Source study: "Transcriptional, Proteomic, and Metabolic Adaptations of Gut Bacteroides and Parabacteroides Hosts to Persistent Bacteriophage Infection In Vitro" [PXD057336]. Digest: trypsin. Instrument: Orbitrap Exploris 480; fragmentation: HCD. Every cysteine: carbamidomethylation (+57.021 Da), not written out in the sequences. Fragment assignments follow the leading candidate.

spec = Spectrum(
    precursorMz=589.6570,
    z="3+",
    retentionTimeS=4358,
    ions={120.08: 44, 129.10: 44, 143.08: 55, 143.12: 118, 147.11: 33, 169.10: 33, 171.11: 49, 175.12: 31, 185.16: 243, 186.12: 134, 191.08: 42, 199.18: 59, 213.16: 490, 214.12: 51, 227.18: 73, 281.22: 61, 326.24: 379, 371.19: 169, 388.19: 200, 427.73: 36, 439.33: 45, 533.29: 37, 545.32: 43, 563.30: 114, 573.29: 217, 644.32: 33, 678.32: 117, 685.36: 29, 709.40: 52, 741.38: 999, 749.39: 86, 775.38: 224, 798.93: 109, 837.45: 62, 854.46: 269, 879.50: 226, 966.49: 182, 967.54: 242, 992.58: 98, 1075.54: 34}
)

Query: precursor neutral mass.
1765.949 Da, found by subtracting 1.00728 from the m/z and multiplying the difference by 3.

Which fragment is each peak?
175.12,y1 +R
563.30,y5
678.32,y6 +D
775.38,y7 +P
388.19,y7²⁺
685.36,y12²⁺
749.39,y13²⁺ +Q
798.93,y14²⁺ +V
171.11,b2 +GL
879.50,b8
992.58,b9 +L
545.32,b10²⁺ +P
143.12,a2

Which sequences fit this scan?
GLVQRPIDLPDGSMIR
Assignment confidence: 0.99
Further peaks fit a co-eluting peptide: VLILPAPAEEK, charge 2, m/z 590.35; its peaks: y1 147.11, b2 213.16, b3 326.24, b4 439.33, y5 573.29, y6 644.32, y7 741.38, y8 854.46, y9 967.54